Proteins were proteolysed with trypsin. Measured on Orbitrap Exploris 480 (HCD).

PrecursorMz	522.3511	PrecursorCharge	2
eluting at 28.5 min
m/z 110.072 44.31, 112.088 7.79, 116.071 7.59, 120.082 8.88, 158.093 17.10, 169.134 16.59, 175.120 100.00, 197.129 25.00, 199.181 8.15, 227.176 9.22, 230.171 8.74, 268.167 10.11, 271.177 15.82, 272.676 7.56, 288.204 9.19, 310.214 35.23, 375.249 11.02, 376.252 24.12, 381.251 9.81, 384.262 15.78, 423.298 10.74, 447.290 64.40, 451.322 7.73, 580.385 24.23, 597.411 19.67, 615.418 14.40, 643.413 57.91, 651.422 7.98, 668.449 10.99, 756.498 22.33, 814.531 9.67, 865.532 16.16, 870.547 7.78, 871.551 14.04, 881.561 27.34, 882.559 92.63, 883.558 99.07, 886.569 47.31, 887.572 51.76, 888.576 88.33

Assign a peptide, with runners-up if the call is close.
1. [+304.2071]-AAPVLLR [0.99]

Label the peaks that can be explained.
112.09 R-NH3 immonium, 158.09 y1-NH3, 175.12 y1, 268.17 int. APV, 271.18 y2-NH3, 288.20 y2, 310.21 int. PVL, 376.25 b1, 381.25 int. APVL, 384.26 y3-NH3, 423.30 int. PVLL, 447.29 b2, 580.39 y5-NH3, 597.41 y5, 615.42 a4, 643.41 b4, 651.42 y6-NH3, 668.45 y6, 756.50 b5

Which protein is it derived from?
Vitamin K epoxide reductase complex subunit 1-like protein 1 (Vkorc1l1, Q6TEK5), residues 2 to 8.